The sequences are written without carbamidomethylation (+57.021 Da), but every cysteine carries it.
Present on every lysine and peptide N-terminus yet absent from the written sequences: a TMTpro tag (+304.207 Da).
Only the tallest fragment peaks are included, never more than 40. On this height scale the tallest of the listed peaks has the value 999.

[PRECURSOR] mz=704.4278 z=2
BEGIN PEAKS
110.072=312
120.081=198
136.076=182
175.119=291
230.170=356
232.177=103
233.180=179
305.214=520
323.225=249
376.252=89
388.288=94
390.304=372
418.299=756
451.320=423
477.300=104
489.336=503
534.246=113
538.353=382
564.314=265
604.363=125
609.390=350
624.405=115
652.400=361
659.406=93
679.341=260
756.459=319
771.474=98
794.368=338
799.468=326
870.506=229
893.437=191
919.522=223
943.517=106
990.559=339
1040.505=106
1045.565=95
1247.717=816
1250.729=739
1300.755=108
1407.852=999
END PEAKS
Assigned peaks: [(120.08, "immonium F"), (136.08, "immonium Y"), (305.21, "tag ion"), (390.30, "a1+"), (418.30, "b1+"), (451.32, "y1+"), (489.34, "b2+"), (538.35, "y2+"), (609.39, "y3+"), (624.41, "a3+"), (652.40, "b3+"), (756.46, "y4+"), (771.47, "a4+"), (799.47, "b4+"), (870.51, "b5+"), (919.52, "y5+"), (990.56, "y6+"), (1407.85, "prec+")]
Rank 1: IAYFASK (near certain, 99%)
Mods: only the fixed ones
Chemical formula: C55[13C]14H108N10[15N]4O16
Calculated mass: 1406.8419 Da
Error: -0.6 ppm
Matched intensity: 57%
Source protein: Transmembrane protein 230 (TMEM230, A0A9F2N5B6)
Organism: Python bivittatus
Neutral mass: 1406.841 Da
Order not fixed by the main ion series: none

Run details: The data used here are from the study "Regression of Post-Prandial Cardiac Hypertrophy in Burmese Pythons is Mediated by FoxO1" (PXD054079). Source organism: Python bivittatus. Ventricle lysed in SDS buffer, reduced/alkylated, SP3 digestion with Lys-C/trypsin, TMTpro 16-plex labelling, high-pH reversed-phase fractionation into 12 fractions, nano C18 LC on Q Exactive HF-X, HCD MS2 data-dependent top-15. Experimental condition: material: heart ventricle tissue; mixed: pooled feeding timepoints (TMT multiplex). Digestion was done with trypsin. The peptides were measured on Q Exactive HF-X. Fragments with a clear isotope pattern were recalculated as singly charged ions.